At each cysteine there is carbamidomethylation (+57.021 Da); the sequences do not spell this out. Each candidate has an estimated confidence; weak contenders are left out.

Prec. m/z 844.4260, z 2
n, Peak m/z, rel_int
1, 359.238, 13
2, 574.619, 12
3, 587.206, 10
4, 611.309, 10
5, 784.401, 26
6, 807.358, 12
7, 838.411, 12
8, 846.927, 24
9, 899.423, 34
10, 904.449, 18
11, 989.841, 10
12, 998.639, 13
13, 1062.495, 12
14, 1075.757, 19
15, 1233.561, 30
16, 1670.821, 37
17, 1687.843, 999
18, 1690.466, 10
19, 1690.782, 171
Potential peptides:
1. KVNLGNYN[Deamidated]DFYIAR (confidence 90%)
Modified residues: deamidation on N8; Molecular formula: C77H114N20O23; Calculated monoisotopic mass: 1686.8366 Da; Mass error: +0.5 ppm; Share of listed intensity explained: 77%; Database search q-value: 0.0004; Species: Flavobacterium johnsoniae; Order not fixed by the main ion series: K1-L4, G5-N6, D9-Y11, I12-R14
Assignments: {"359.238": "y3", "784.401": "y6", "899.423": "y7", "904.449": "b8", "1062.495": "y8", "1233.561": "y10", "1687.843": "prec"}

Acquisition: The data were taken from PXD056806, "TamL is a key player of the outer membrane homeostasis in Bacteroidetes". The sample originates from Flavobacterium johnsoniae. Sample conditions: medium: CYE medium. Cleaved with trypsin. The instrument in this experiment was timsTOF Pro.